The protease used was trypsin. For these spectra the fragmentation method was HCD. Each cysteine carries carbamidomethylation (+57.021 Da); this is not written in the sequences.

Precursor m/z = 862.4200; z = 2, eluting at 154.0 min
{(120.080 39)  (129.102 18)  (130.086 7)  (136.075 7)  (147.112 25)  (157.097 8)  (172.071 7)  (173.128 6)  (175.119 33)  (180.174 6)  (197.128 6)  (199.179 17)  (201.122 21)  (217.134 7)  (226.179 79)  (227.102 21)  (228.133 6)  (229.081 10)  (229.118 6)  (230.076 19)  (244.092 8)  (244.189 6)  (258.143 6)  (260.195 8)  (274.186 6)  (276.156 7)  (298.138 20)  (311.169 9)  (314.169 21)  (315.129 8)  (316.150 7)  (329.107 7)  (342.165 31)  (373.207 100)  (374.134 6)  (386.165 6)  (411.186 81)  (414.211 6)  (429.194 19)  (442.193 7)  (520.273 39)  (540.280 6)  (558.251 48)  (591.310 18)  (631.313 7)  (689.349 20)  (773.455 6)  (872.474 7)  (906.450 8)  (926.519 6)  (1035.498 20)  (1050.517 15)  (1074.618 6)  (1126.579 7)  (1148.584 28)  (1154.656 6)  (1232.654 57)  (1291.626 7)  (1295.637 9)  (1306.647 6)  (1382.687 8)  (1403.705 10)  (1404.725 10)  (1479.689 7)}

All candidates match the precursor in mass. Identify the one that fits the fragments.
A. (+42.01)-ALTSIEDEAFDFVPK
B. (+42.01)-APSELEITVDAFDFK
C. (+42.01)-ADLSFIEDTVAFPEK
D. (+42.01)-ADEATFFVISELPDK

C
Matched b and y ion counts: 1 for A, 2 for B, 14 for C and 2 for D.

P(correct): 99%
Peak labels:
  373.207 y3
  411.186 b4-H2O
  558.251 b5-H2O
  120.080 imm. F
  520.273 y4
  342.165 b3
  1148.584 y10
  147.112 y1
  201.122 internal-LS
  227.102 internal-PE
  314.169 a3
  689.349 b6
  298.138 internal-DLS-H2O
  1035.498 y9
  429.194 b4
  591.310 y5
  129.102 y1-H2O
  229.081 b2
  1295.637 y11
  1382.687 y12
  906.450 y8
  276.156 y2
  130.086 y1-NH3
  316.150 internal-DLS
  258.143 y2-H2O
  173.128 internal-LS-CO
  229.118 internal-DL